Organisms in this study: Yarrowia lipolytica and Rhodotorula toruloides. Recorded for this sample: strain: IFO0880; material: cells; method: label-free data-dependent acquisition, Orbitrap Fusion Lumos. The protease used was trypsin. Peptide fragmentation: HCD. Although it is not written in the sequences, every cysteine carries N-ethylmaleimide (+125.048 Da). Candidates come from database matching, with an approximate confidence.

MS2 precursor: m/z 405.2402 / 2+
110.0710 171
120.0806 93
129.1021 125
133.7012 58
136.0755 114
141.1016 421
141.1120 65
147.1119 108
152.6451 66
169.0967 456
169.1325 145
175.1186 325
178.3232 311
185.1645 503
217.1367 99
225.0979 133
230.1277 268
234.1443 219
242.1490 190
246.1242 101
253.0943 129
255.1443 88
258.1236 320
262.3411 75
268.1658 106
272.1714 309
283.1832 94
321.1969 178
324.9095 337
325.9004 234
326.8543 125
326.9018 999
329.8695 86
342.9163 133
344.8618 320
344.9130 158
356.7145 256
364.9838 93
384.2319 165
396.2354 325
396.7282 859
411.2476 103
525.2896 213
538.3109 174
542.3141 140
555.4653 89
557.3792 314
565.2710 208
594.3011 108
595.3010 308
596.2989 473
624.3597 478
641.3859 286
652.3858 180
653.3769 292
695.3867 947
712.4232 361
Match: PAVNRPR
Estimated probability: 95%
Competing matches: none in contention
Modified residues: none
Molecular formula: C34H60N14O9
Monoisotopic mass: 808.4668 Da
Mass error: -1.1 ppm
Intensity explained: 43%
Cleavage: one end was not made by the enzyme
Residues the ladder does not order: N4-R5
Assignments:
175.1186: y1
272.1714: y2
542.3141: y4
641.3859: y5
321.1969: y5²⁺
712.4232: y6
356.7145: y6²⁺
169.0967: b2
268.1658: b3
538.3109: b5
255.1443: y2-NH3
411.2476: y3-NH3
525.2896: y4-NH3
624.3597: y5-NH3
695.3867: y6-NH3
141.1016: a2
396.2354: parent-H2O²⁺
396.7282: parent-NH3²⁺